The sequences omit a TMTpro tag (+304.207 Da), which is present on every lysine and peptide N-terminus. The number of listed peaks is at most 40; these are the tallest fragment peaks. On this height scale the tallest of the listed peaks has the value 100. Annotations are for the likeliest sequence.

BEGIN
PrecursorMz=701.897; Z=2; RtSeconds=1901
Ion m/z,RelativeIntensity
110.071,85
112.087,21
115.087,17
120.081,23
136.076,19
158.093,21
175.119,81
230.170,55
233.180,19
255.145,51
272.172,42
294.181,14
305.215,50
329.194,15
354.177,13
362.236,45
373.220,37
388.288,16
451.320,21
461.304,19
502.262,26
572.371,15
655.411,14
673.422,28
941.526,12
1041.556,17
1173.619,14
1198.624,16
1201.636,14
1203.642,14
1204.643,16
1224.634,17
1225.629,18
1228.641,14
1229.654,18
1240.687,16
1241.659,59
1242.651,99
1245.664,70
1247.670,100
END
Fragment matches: y1 +R at 175.119; y2 +P at 272.172; y3 +T at 373.220; y4 +E at 502.262; y9 at 1041.556; b1 +G at 362.236; b3 +PL at 572.371; b4 +T at 673.422; y1-17 at 158.093; y2-17 at 255.145; b4-18 at 655.411; immonium R-17 at 112.087; whole tag at 305.215
Top hit: GPLTVEETPR (confident)
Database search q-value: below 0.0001; Protein's organism: Homo sapiens; Observed mass: 1401.779 Da

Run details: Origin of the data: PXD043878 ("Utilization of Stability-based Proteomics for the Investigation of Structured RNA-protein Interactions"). Material from Homo sapiens was analysed. Experimental condition: strain: LNCaP; material: nuclear lysate. enzyme=trypsin. Spectra were recorded on Orbitrap Exploris 480 using HCD fragmentation.